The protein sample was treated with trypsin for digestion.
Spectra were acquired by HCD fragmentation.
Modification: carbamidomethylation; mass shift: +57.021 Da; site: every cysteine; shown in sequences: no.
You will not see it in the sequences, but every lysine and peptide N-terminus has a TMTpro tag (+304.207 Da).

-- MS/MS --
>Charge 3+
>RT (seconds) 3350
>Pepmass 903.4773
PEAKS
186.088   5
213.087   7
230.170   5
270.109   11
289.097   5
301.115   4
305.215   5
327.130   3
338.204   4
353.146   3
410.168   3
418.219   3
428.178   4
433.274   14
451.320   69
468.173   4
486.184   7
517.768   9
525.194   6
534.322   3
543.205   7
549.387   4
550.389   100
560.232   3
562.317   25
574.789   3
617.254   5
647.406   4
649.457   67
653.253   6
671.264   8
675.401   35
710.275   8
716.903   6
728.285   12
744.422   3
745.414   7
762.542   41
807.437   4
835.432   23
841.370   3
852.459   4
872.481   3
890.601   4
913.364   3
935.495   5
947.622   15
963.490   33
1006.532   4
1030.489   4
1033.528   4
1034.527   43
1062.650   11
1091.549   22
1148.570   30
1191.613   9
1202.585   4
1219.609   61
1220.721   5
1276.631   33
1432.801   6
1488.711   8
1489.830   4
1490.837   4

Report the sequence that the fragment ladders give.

The neutral mass of the precursor (m/z 903.4773, 3+) is 2707.410 Da.

Start at 19.018 (water plus a proton) and follow the y series from the C-terminus:
y1 451.320: +432.302 = K(+304.21)
y2 550.389: +99.069 = V
y3 649.457: +99.068 = V
y4 762.542: +113.085 = L/I
y5 890.601: +128.059 = Q
y6 947.622: +57.021 = G
y7 1062.650: +115.028 = D
y9 1220.721: +158.071 = a gap consistent with A + S, or G + T
y11 1432.801: +212.080 = a gap consistent with D + P
y12 1489.830: +57.029 = G
Going from the last y ion to the whole peptide (MH+): 1218.59 = a gap, left open

b ladder, read from the N-terminal end, beginning with a proton (1.007):
b1 433.274: +432.267 = Q with the terminal +304.21
b2 562.317: +129.043 = E
b3 675.401: +113.084 = L/I
b4 835.432: +160.031 = C(+57.02)
b5 963.490: +128.058 = Q
b6 1034.527: +71.037 = A
b7 1091.549: +57.022 = G
b8 1148.570: +57.021 = G
b9 1219.609: +71.039 = A
b10 1276.631: +57.022 = G
b12 1488.711: +212.080 = a gap consistent with D + P

So far the sequence reads QELCQAGGAG[212.080 Da][158.071 Da]DGQLVVK, with masses in place of the unread parts. L is written for L/I.

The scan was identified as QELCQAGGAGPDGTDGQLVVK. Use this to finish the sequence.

212.080 Da is PD, whose residues add up to 212.080.
158.071 Da is GT, whose residues add up to 158.069.
The whole peptide comes to 2707.410 Da, against 2707.410 measured.

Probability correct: 0.99
Identified fragments: 186.088 [internal GQ] | 213.087 [internal PD] | 270.109 [internal GPD] | 289.097 [internal CQ] | 301.115 [internal DGQ] | 305.215 [tag ion] | 327.130 [internal GPDG] | 433.274 [b1] | 451.320 [y1] | 486.184 [internal PDGTD] | 534.322 [a2] | 543.205 [internal PDGTDG] | 550.389 [y2] | 562.317 [b2] | 647.406 [a3] | 649.457 [y3] | 675.401 [b3] | 716.903 [y11(2+)] | 745.414 [y12(2+)] | 762.542 [y4] | 807.437 [a4] | 835.432 [b4] | 890.601 [y5] | 935.495 [a5] | 947.622 [y6] | 963.490 [b5] | 1006.532 [a6] | 1034.527 [b6] | 1062.650 [y7] | 1091.549 [b7] | 1148.570 [b8] | 1191.613 [a9] | 1202.585 [b9-17] | 1219.609 [b9] | 1220.721 [y9] | 1276.631 [b10] | 1432.801 [y11] | 1488.711 [b12] | 1489.830 [y12] | 1490.837 [y12+i]